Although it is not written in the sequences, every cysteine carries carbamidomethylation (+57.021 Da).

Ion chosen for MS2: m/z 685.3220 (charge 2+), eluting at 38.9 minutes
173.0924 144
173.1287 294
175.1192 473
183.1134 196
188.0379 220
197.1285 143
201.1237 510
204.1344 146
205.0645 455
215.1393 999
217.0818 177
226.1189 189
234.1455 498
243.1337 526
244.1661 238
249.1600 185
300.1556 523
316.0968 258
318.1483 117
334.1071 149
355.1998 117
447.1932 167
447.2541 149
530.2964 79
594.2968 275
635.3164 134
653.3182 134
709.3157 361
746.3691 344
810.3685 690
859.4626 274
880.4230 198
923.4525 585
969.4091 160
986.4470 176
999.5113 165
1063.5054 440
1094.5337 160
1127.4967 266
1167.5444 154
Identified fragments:
205.06	int. GM[+15.9949]
215.14	a2
217.08	int. TD
234.15	y2
243.13	b2
300.16	b3
316.10	int. EGM[+15.9949]-18
318.15	int. GM[+15.9949]L
334.11	int. EGM[+15.9949]
447.19	b4
447.25	y4
530.30	y5-64
594.30	y5
653.32	p-64(2+)
709.32	y6
746.37	y7-64
810.37	y7
923.45	y8
1063.51	y10-64
1127.50	y10
Suggested sequence: LEGM[+15.9949]LTDM[+15.9949]NVSK
How sure: firm, 99%
Modified residues: oxidation on M4 and oxidation on M8
Mass error: +2.1 ppm
Stretches of unproven order: L1-E2, N9-V10, S11-K12

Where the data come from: Proteolysis: trypsin. The experiment used Q Exactive as its mass spectrometer.